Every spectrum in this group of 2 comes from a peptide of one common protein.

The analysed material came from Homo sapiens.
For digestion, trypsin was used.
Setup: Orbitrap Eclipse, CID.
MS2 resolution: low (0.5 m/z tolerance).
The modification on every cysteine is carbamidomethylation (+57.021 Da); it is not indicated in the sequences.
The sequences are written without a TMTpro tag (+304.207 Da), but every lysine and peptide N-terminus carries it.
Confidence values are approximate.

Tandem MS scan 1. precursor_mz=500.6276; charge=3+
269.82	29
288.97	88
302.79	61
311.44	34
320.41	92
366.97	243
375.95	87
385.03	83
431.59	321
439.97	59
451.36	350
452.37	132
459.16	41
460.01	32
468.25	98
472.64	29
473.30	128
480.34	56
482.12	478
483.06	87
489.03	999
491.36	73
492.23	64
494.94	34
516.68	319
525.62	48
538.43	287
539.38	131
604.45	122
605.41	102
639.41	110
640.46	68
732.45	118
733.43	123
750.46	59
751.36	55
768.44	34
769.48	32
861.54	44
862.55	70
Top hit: WLQETSK - 99%
Ions assigned:
b5(2+) 482.12
y1 451.36
b4(2+) 431.59
y2 538.43
b3(2+) 366.97
y1 isotope 452.37
y2 isotope 539.38
b2 604.45
b3 732.45
y3 639.41
y3(2+) 320.41
y4-H2O(2+) 375.95
y4(2+) 385.03
b1 491.36
y4-H2O 750.46
b4 861.54
y4 768.44
y2(2+) 269.82

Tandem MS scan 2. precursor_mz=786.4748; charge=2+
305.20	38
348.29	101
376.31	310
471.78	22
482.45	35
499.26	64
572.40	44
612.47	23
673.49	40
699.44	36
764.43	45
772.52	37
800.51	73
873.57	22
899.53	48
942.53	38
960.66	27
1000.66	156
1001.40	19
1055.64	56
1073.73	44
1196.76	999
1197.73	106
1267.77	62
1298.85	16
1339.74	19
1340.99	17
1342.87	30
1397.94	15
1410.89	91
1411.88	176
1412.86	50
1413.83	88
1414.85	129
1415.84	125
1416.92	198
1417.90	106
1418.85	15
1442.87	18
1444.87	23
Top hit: APVTVTSLPAGVR - 99%
Ions assigned:
y12 1196.76
b1 376.31
y10 1000.66
y12 isotope 1197.73
a1 348.29
y8 800.51
y5 499.26
b8-H2O 1055.64
y9 899.53
b3 572.40
b8 1073.73
b4 673.49
b7-H2O 942.53
b5 772.52
y7 699.44
y5-NH3 482.45
b7 960.66
y6 612.47
b6 873.57
b11 1298.85
b12 1397.94

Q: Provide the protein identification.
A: Host cell factor 1 (HCFC1, P51610).